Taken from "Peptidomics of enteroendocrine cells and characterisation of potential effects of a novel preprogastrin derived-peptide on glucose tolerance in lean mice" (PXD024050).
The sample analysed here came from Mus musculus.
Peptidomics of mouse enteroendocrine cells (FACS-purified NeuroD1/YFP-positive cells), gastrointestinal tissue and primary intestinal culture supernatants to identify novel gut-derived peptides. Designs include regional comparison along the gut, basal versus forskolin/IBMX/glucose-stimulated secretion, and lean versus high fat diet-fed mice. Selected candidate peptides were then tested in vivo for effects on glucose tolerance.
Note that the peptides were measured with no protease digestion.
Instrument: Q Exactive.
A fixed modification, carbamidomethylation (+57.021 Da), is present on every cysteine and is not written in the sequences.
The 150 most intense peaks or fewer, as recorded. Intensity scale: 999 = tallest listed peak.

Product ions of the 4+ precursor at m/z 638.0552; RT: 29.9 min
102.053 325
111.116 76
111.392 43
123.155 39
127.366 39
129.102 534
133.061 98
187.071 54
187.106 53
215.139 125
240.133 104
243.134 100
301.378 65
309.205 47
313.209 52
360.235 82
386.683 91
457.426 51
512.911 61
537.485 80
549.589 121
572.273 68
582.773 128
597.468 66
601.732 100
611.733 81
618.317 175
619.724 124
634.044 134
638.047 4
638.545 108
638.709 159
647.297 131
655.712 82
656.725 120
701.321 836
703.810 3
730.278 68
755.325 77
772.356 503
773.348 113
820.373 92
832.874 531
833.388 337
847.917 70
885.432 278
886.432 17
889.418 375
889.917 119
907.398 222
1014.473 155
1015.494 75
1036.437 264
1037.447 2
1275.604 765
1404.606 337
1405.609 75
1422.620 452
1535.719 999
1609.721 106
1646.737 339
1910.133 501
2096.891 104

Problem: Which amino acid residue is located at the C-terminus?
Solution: Lysine, i.e. K.

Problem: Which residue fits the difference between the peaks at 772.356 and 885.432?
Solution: A residue mass of 113.084, that of leucine or isoleucine (L/I), matches the observed gap of 113.076.

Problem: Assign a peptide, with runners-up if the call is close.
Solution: KGGQSNEALELEEKESSDEERGK [near certain, 99%]

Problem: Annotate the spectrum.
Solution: imm. E = 102.05, y1-H2O = 129.10, y2-NH3 = 187.11, int. LE-CO = 215.14, int. LE = 243.13, y3 = 360.24, b8++ = 386.68, b6 = 572.27, y10++ = 582.77, y5 = 618.32, precursor++++ = 638.05, y11++ = 647.30, b7 = 701.32, b8-NH3 = 755.33, b8 = 772.36, y7 = 820.37, y14++ = 832.87, b9 = 885.43, b9 isotope = 886.43, y15++ = 889.42, y15++ isotope = 889.92, y8 = 907.40, b10 = 1014.47, y9 = 1036.44, y9 isotope = 1037.45, y12-H2O = 1404.61, y12-H2O isotope = 1405.61, y12 = 1422.62, y13 = 1535.72, y14-H2O = 1646.74